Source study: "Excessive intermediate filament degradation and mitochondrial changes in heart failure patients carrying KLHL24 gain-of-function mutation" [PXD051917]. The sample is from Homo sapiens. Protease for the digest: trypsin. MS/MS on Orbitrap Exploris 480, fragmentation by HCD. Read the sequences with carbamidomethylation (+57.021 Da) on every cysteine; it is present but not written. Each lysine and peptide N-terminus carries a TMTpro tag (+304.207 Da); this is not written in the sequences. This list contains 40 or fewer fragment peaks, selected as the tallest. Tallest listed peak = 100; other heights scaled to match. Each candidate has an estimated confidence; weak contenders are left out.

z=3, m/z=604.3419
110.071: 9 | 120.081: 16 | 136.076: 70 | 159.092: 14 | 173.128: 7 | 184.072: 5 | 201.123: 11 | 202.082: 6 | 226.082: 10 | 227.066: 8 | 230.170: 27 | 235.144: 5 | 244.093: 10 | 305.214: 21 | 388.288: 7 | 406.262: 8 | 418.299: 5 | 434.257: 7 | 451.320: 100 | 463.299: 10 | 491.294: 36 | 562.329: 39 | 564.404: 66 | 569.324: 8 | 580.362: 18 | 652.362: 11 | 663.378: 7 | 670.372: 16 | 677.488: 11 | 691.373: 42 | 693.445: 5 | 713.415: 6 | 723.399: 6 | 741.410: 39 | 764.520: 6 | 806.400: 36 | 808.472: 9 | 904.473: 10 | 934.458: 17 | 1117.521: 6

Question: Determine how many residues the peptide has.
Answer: Peptide length = 10 residues.

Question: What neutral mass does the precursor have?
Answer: The m/z less the proton mass (1.00728), all multiplied by 3, is 1810.004 Da.

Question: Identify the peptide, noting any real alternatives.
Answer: TYTAYVDLEK
Confidence: 99%
Next best: none found

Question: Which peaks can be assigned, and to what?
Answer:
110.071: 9 ? | 120.081: 16 ? | 136.076: 70 immonium Y | 159.092: 14 ? | 173.128: 7 ? | 184.072: 5 ? | 201.123: 11 ? | 202.082: 6 ? | 226.082: 10 ? | 227.066: 8 ? | 230.170: 27 ? | 235.144: 5 ? | 244.093: 10 ? | 305.214: 21 tag ion | 388.288: 7 ? | 406.262: 8 b1 | 418.299: 5 ? | 434.257: 7 ? | 451.320: 100 y1 | 463.299: 10 ? | 491.294: 36 ? | 562.329: 39 ? | 564.404: 66 ? | 569.324: 8 b2 | 580.362: 18 y2 | 652.362: 11 b3-H2O | 663.378: 7 ? | 670.372: 16 b3 | 677.488: 11 ? | 691.373: 42 ? | 693.445: 5 y3 | 713.415: 6 a4 | 723.399: 6 b4-H2O | 741.410: 39 b4 | 764.520: 6 ? | 806.400: 36 ? | 808.472: 9 y4 | 904.473: 10 b5 | 934.458: 17 ? | 1117.521: 6 ?

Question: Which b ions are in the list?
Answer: b1, b2, b3, b4 and b5.

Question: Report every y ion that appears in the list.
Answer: y1, y2, y3 and y4.

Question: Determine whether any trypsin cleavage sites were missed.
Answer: Missed sites: 0.